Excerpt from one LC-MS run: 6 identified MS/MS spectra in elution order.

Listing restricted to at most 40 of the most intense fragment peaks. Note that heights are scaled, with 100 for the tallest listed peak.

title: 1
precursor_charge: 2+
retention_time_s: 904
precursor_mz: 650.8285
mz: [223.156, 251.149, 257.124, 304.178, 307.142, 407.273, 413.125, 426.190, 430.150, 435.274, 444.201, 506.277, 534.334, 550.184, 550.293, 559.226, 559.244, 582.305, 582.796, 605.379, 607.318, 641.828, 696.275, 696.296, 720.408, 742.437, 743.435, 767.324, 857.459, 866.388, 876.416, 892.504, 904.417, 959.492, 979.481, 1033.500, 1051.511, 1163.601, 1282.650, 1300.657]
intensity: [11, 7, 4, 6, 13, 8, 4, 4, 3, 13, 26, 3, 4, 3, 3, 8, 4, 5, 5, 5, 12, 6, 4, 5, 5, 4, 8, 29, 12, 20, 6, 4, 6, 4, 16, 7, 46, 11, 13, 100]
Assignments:
mz,ion
307.14,y2 +C[+57.0215]K
444.20,y3 +H
559.23,y4 +D
696.30,y5 +H
767.32,y6 +A
866.39,y7 +V
979.48,y8 +L
1163.60,y10 +IA
582.31,y10++
251.15,b2 +HI
435.27,b4 +AL
534.33,b5 +V
605.38,b6 +A
742.44,b7 +H
857.46,b8 +D
426.19,y3-H2O
1033.50,y9-NH3
304.18,b3-H2O
223.16,a2
407.27,a4
641.83,p-H2O++
1300.66,p
413.13,int(DHC[+57.0215])
550.18,int(HDHC[+57.0215])
Rank 1: HIALVAHDHC[+57.0215]K, confident, 99%

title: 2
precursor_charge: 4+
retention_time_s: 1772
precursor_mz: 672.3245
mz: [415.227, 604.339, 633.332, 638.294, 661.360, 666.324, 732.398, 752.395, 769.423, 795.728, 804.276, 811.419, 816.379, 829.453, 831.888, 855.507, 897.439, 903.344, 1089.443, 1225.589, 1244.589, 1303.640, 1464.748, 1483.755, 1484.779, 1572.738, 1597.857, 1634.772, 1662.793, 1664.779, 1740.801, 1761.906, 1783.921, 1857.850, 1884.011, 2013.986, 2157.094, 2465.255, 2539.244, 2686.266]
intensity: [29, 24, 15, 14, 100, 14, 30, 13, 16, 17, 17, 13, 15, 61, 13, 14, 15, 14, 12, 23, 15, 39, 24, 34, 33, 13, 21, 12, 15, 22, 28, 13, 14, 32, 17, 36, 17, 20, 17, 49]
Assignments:
mz,ion
604.34,y5
661.36,y6 +G
732.40,y7 +A
829.45,y8 +P
415.23,y8++
1484.78,y14
1597.86,y15 +L
1783.92,y16 +W
795.73,y22+++
2539.24,y24 +GP
804.28,b8
903.34,b9 +V
1089.44,b10 +W
1572.74,b14
1857.85,b17 +GNN
1225.59,y12-H2O
2686.27,p
Rank 1: M[+15.9949]GPDNGSEVWLKLEGNNPAGSVKDR, probable, 90%

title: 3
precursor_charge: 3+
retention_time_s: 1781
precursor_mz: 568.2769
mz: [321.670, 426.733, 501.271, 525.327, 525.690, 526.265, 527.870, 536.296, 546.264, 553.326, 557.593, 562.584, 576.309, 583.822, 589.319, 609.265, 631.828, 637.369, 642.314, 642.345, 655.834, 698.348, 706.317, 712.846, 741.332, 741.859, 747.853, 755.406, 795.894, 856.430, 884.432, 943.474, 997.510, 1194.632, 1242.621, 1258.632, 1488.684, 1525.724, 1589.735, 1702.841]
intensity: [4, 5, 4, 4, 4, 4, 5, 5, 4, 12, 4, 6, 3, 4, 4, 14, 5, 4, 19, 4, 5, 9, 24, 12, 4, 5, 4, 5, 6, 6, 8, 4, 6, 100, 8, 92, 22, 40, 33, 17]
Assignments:
mz,ion
609.27,y5
706.32,y6 +P
1258.63,y10
1488.68,y12 +DD
1589.74,y13 +T
698.35,b6
884.43,b7 +W
997.51,b8 +L
755.41,y7-CH4SO
1194.63,y10-CH4SO
856.43,a7
553.33,int(PRWL)
Rank 1: LTDDPRWLPAM[+15.9949]SER, confident, 99%

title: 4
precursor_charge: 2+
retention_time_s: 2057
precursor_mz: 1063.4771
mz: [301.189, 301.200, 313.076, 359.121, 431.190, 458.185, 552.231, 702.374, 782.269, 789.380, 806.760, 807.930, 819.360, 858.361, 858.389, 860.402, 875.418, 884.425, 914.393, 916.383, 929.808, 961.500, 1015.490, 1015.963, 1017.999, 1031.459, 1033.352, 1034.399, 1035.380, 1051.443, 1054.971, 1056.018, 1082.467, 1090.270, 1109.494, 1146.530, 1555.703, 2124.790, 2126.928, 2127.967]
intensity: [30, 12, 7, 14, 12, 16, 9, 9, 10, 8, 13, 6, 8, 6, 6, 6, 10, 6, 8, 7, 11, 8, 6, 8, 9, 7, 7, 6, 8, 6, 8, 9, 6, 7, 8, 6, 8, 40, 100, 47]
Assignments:
mz,ion
301.19,y3 +PGK
819.36,y8
1555.70,y15
884.43,y17++ +VL
359.12,b3 +DNE
458.19,b4 +V
431.19,y4-NH3
875.42,y17-H2O++
858.36,b8-H2O
1054.97,p-NH3++
Rank 1: DNEVLGTM[+15.9949]IGNFQGEGM[+15.9949]PGK, probable, 90%

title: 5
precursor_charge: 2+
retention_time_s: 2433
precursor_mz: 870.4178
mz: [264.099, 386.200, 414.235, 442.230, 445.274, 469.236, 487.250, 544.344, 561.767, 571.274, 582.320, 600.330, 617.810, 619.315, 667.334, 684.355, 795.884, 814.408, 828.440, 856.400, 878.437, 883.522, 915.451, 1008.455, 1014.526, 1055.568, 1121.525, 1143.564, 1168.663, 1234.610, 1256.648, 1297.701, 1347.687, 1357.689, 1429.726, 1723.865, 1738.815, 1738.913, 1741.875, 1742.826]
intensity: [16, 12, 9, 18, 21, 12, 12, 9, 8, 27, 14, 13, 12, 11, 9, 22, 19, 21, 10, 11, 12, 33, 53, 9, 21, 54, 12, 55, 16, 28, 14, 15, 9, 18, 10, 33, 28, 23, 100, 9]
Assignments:
mz,ion
264.10,y2 +NM
619.32,y5 +IIE
878.44,b7
1121.53,b10 +GDA
1234.61,b11 +I
617.81,b11++
1347.69,b12 +I
795.88,b14++ +EN
Rank 1: LLKC[+57.0215]SEFGDAIIENM, probable, 90%
Probable co-eluting peptide: GDLGVEIGDPELVGIQK (2+, m/z 869.97): b5 442.23, y4 445.27, y5 544.34, b7 684.36, b9 856.40, y8 883.52, y10 1055.57, y12 1297.70

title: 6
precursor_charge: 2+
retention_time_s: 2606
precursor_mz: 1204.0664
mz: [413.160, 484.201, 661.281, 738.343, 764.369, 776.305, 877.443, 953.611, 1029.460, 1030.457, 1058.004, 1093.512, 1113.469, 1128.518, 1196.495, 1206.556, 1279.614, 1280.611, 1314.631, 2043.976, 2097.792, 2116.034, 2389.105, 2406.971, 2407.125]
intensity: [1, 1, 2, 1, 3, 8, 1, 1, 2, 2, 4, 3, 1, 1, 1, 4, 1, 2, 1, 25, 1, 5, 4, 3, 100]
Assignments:
mz,ion
764.37,y5
877.44,y6 +I
1093.51,y8 +SE
1279.61,y10 +SV
2043.98,y18
1058.00,y19++ +A
661.28,b6
776.31,b7 +D
1029.46,b10 +PGV
1128.52,b11 +V
1314.63,b13 +SV
2407.13,p
1030.46,b10 isotope
1280.61,y10 isotope
Rank 1: EYAPAEDPGVVSVSEIYQYYK, probable, 90%

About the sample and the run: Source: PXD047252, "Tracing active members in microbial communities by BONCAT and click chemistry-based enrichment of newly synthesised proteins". Species listed for the study: Saccharomyces cerevisiae and Escherichia coli str. K-12 substr. W3110. Sample details: extract: newly synthesised protein eluate (amino acid-blocked streptavidin beads). Cleavage enzyme: trypsin. Instrument | Bruker Daltonics timsTOF series.